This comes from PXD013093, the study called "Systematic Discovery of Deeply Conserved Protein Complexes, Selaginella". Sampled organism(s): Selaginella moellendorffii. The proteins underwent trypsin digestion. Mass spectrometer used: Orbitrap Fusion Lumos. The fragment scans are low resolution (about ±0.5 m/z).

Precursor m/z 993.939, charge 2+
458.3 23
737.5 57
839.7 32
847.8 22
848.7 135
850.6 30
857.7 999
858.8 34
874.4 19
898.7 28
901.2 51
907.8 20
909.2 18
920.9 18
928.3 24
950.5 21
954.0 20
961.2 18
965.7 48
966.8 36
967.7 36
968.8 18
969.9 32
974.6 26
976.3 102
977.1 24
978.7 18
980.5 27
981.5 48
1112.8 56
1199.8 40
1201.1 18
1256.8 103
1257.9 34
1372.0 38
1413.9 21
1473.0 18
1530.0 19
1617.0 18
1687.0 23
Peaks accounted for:
737.5	y7
850.6	y8 +I
965.7	y9 +D
1112.8	y10 +F
1199.8	y11 +S
1256.8	y12 +G
1372.0	y13 +D
857.7	y17²⁺
901.2	y18²⁺ +S
458.3	b4
1413.9	b13
1687.0	b16 +ASD
848.7	y17-H2O²⁺
966.8	y9 13C
1257.9	y12 13C
Candidate: WSPSGTDGSFDIYASDGPK
Probability: 99%
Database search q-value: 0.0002
Measured neutral mass: 1985.863 Da